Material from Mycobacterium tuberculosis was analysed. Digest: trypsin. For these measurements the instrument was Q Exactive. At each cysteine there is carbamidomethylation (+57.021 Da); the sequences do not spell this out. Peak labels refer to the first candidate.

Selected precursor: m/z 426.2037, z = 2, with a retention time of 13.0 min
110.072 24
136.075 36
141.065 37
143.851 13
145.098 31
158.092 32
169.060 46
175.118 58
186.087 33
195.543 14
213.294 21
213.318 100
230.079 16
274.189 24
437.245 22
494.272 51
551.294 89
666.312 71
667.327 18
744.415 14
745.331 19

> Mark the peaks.
136.075 imm(Y) | 158.092 a2 | 169.060 b2-NH3 | 175.118 y1 | 186.087 b2 | 274.189 y2 | 437.245 y3 | 494.272 y4 | 551.294 y5 | 666.312 y6

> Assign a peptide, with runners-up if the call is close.
ANDGGYVR
Estimated confidence: high, 99%

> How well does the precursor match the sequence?
Calculation gives m/z 426.2039, hence an error of -0.6 ppm.

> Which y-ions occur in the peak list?
y1, y2, y3, y4, y5 and y6.

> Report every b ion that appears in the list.
b2.

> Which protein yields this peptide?
Pyruvate dehydrogenase E1 component (aceE, P9WIS9), residues 357 to 364.